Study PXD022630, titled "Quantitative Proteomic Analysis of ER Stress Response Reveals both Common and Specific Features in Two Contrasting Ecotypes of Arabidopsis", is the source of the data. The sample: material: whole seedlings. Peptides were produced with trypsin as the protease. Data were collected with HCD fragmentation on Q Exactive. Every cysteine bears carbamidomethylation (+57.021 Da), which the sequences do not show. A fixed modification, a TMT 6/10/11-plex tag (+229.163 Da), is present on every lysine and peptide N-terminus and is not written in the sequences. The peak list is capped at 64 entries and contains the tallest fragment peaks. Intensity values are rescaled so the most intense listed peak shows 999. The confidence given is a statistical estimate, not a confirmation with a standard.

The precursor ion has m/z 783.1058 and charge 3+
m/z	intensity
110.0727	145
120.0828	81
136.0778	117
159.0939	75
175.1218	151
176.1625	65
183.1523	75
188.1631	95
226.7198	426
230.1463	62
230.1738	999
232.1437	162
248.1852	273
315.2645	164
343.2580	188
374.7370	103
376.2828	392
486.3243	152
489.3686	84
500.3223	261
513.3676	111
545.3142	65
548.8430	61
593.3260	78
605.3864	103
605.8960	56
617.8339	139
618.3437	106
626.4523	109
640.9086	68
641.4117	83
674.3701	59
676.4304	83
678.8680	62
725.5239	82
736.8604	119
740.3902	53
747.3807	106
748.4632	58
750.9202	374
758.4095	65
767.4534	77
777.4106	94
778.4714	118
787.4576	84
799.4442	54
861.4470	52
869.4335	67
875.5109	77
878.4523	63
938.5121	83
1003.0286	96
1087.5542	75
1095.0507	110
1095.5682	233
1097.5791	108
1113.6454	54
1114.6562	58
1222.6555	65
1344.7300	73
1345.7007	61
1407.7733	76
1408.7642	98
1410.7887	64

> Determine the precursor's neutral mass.
First m/z − 1.00728, then × 3: 2346.296 Da.

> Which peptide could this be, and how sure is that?
ILGIVESGDIEEDESKR
Confidence in the match: 99%

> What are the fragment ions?
230.1738	cleaved tag
343.2580	b1+
315.2645	a1+
175.1218	y1+
617.8339	y8++
513.3676	b3+
626.4523	b4+
747.3807	y11++
618.3437	y8++ isotope
374.7370	y4++
1003.0286	y16++
725.5239	b5+
748.4632	y4+
1114.6562	b9+ isotope
1113.6454	b9+
861.4470	y13++